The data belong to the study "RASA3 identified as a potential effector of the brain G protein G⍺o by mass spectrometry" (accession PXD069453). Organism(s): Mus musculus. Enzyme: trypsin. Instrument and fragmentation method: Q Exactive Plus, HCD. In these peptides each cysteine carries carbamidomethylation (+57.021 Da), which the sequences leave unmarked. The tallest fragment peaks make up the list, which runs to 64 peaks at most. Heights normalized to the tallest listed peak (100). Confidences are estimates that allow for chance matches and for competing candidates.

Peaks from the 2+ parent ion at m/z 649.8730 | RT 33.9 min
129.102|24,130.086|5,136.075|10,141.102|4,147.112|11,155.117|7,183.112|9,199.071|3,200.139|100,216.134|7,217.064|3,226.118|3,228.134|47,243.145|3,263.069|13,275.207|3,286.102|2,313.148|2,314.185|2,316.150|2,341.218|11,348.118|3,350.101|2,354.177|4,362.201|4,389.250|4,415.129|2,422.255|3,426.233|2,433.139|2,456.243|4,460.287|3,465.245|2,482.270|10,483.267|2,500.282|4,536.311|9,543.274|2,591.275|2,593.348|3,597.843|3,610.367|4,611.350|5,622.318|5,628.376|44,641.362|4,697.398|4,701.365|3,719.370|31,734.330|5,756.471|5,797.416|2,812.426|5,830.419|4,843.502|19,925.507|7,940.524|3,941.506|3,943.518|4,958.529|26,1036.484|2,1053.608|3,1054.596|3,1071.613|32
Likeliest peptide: NILDSKPAANKK 99%
Mods: none | Monoisotopic mass: 1297.7354 Da | Bonds covered: 9 of 11 | Neutral mass: 1297.731 Da
Interpreted peaks: 147.112 -> y_1, 275.207 -> y_2, 389.250 -> y_3, 460.287 -> y_4, 628.376 -> y_6, 756.471 -> y_7, 843.502 -> y_8, 422.255 -> y_8++, 958.529 -> y_9, 1071.613 -> y_10, 536.311 -> y_10++, 228.134 -> b_2, 341.218 -> b_3, 456.243 -> b_4, 543.274 -> b_5, 129.102 -> y_1-H2O, 130.086 -> y_1-NH3, 611.350 -> y_6-NH3, 940.524 -> y_9-H2O, 941.506 -> y_9-NH3, 1053.608 -> y_10-H2O, 1054.596 -> y_10-NH3, 200.139 -> a_2, 641.362 -> parent-NH3++, 216.134 -> int. SK, 243.145 -> int. NK, 316.150 -> int. LDS, 354.177 -> int. PAAN, 482.270 -> int. PAANK